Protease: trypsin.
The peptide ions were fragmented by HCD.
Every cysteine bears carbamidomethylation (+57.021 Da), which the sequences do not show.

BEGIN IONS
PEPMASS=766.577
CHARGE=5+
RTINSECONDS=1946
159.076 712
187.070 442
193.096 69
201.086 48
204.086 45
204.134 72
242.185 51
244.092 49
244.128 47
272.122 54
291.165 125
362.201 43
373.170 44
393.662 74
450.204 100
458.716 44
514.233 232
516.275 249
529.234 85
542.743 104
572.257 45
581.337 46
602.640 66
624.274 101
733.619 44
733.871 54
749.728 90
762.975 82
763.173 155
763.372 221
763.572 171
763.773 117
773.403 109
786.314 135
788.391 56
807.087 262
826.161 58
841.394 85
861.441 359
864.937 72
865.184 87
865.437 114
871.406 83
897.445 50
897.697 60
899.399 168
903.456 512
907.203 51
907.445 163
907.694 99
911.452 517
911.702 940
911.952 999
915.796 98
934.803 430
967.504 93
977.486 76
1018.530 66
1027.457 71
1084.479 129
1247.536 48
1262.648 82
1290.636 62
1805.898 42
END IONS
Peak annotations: y2 +GK at 204.13, y3 +S at 291.17, y4 +A at 362.20, y6 +PG at 516.28, y9 +SNA at 788.39, y18 at 1805.90, y18(2+) at 903.46, y18(3+) at 602.64, y19(2+) +K at 967.50, y22(3+) +AEL at 749.73, y23(3+) +A at 773.40, y24(3+) +T at 807.09, y25(3+) +Y at 861.44, y26(3+) +Y at 915.80, y27(3+) +G at 934.80, y28(3+) +Q at 977.49, b2 +DA at 187.07, b3 +G at 244.09, b5 +ER at 529.23, b7 +PC at 786.31, b7(2+) at 393.66, b8 +L at 899.40, b8(2+) at 450.20, b9 +Q at 1027.46, b9(2+) at 514.23, b10 +G at 1084.48, b10(2+) at 542.74, b11 +Y at 1247.54, b11(2+) at 624.27, a2 at 159.08, a8 at 871.41, precursor-H2O(5+) at 762.98, precursor-NH3(5+) at 763.17, int AE at 201.09, int LK at 242.19, int TAA at 244.13, int AAE at 272.12, int TAAE at 373.17, int PVLDR at 581.34, precursor-NH3(5+) 13C at 763.37, precursor-NH3(5+) 13C2 at 763.57, precursor-NH3(5+) 13C3 at 763.77
Ranking:
1. DAGERPCLQGYYTAAELKPVLDRPPQDSNAPGASGK, 99%
Molecular formula: C164H258N48O56S | Calculated mass: 3827.8537 Da | Bonds covered: 18 of 35 | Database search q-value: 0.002 | Measured neutral mass: 3827.849 Da | Order not fixed by the main ion series: D1-A2, E4-R5, P6-C7, A15-L17, P19-D27, S28-A30, P31-G32, G35-K36